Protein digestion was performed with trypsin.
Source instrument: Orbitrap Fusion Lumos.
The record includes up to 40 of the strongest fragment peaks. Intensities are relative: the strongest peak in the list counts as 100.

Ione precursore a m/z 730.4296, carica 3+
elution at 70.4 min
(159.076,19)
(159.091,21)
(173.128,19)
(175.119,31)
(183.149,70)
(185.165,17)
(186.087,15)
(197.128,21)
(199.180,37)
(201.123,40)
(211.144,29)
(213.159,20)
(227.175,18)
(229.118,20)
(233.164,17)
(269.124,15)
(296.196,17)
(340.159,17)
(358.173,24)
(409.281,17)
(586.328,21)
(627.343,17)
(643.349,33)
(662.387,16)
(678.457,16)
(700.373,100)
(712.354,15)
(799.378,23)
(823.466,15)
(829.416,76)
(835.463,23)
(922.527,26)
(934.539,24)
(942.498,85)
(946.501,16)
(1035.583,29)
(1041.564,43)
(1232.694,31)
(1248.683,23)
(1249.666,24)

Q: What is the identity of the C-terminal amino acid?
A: Arginine (R)

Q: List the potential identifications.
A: SAAGAIGVPVVLLVLEGGPNTVR (0.99)

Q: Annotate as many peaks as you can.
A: 159.08: b2, 173.13: int TV-CO, 175.12: y1, 185.17: int VL-CO, 197.13: int VP, 199.18: int LL-CO, 201.12: int TV, 213.16: int VL, 227.18: int LL, 269.12: b4-H2O, 296.20: int VPV, 340.16: b5-H2O, 358.17: b5, 409.28: int PVVL, 586.33: y5, 627.34: b8, 643.35: y6, 700.37: y7, 823.47: b10, 829.42: y8, 922.53: b11, 942.50: y9, 1041.56: y10

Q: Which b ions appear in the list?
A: b2, b5, b8, b10 and b11.

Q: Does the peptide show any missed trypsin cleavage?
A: It has none.

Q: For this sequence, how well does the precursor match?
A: The m/z calculates to 730.4266, so the error is +4.1 ppm.